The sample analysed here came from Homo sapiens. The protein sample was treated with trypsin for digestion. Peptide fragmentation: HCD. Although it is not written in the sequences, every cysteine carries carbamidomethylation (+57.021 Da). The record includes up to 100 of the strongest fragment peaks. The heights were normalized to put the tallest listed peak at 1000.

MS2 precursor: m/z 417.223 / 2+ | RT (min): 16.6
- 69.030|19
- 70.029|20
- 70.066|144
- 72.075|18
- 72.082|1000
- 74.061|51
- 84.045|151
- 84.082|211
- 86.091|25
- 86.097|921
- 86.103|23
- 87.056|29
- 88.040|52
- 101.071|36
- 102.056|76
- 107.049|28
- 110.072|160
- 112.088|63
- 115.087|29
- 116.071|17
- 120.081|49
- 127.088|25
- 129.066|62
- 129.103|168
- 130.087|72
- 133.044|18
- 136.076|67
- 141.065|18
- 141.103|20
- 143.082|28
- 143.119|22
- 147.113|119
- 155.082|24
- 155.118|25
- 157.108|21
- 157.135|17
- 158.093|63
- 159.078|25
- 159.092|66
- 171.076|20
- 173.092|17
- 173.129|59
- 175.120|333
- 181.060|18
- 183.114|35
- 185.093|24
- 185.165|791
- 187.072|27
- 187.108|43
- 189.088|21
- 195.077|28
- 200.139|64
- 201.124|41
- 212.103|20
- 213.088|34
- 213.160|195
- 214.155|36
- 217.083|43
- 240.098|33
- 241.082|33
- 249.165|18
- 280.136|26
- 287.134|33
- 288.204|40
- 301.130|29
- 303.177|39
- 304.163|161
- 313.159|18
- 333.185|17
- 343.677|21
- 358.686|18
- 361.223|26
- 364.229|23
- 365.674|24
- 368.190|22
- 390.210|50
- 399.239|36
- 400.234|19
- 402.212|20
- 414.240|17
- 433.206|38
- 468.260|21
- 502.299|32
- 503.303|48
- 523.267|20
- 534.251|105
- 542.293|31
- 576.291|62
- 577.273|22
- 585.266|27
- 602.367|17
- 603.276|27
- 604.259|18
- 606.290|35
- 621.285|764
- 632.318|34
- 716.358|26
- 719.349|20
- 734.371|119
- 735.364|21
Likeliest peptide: VLSTEER (almost certain)
Modified residues: none; Share of listed intensity explained: 64%; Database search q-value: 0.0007; Residues whose order the peaks leave open: none
Annotation: imm. V 72.08 | imm. L/I 86.10 | a2 185.17 | y5 621.29 | y1 175.12 | b2 213.16 | y2 304.16 | imm. E-H2O 84.05 | y6 734.37 | y4 534.25 | imm. E 102.06 | y1-NH3 158.09 | imm. R-NH3 112.09 | internal LS-CO 173.13 | imm. T 74.06 | internal LS 201.12 | y3 433.21 | internal LS-H2O 183.11 | y2-NH3 287.13 | y5-H2O 603.28 | y6-H2O 716.36 | y1-H2O 157.11 | internal ST 189.09 | internal ST-H2O 171.08 | y5-NH3 604.26 | y6-H2O++ 358.69